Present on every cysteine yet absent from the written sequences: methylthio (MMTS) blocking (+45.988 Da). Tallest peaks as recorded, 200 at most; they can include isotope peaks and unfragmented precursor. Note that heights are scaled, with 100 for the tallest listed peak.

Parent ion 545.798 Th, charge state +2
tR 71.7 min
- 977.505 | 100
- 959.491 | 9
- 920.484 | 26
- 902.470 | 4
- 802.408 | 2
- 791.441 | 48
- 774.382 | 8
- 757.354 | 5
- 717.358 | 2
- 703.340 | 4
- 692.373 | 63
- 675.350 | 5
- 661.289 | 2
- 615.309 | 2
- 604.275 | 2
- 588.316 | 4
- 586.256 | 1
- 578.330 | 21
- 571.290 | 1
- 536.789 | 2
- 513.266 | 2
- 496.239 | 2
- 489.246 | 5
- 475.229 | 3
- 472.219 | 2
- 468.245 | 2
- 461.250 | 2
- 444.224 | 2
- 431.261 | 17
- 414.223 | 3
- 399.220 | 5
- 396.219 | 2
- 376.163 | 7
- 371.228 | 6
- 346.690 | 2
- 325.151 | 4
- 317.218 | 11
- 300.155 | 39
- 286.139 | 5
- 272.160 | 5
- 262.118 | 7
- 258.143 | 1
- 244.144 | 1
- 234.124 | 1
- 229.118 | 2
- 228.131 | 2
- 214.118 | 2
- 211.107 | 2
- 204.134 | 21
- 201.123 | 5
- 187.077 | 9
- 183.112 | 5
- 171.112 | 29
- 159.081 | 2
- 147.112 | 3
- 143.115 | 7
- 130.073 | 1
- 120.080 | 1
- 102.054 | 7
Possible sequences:
  LGEVNFNIGK | 99%
Mods: none
Elemental formula: C49H79N13O15
Calculated monoisotopic mass: 1089.5819 Da
Intensity explained: 90%
Bond coverage: 9 of 9
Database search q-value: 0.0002
Order taken from the database: none
Labelled peaks:
imm. E: 102.054
imm. F: 120.080
a2: 143.115
y1: 147.112
b2: 171.112
internal EV-CO: 201.123
y2: 204.134
internal EV-H2O: 211.107
internal VN: 214.118
internal EV: 229.118
internal NF-CO: 234.124
internal NF: 262.118
a3: 272.160
internal GEV: 286.139
b3: 300.155
y3: 317.218
y6 2+: 346.690
a4: 371.228
internal NFN: 376.163
y7 2+: 396.219
b4: 399.220
y4: 431.261
internal VNFN: 475.229
internal NFNI: 489.246
b5-NH3: 496.239
b5: 513.266
prec-H2O 2+: 536.789
y5: 578.330
y6-NH3: 675.350
y6: 692.373
b7-NH3: 757.354
b7: 774.382
y7: 791.441
y8-H2O: 902.470
y8: 920.484
y9-H2O: 959.491
y9: 977.505

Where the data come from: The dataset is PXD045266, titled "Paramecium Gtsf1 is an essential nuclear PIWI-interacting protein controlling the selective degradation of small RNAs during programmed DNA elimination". organism=Paramecium triaurelia. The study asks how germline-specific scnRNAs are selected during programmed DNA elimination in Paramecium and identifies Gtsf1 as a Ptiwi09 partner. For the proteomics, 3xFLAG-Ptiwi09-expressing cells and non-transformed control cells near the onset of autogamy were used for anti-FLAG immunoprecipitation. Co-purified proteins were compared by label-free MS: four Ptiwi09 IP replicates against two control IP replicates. Anti-FLAG M2 agarose IP of whole-cell lysates; on-bead TCEP/MMTS reduction-alkylation and trypsin digestion; nano-LC RP-18 (0-35% ACN, 160 min) on an Orbitrap Elite with data-dependent MS/MS; label-free quantification. The sample: strain: 51; material: whole cells; time: about 1.5 h before onset of autogamy; extract: anti-FLAG immunoprecipitation. Digested with trypsin. The data come from LTQ Orbitrap Elite.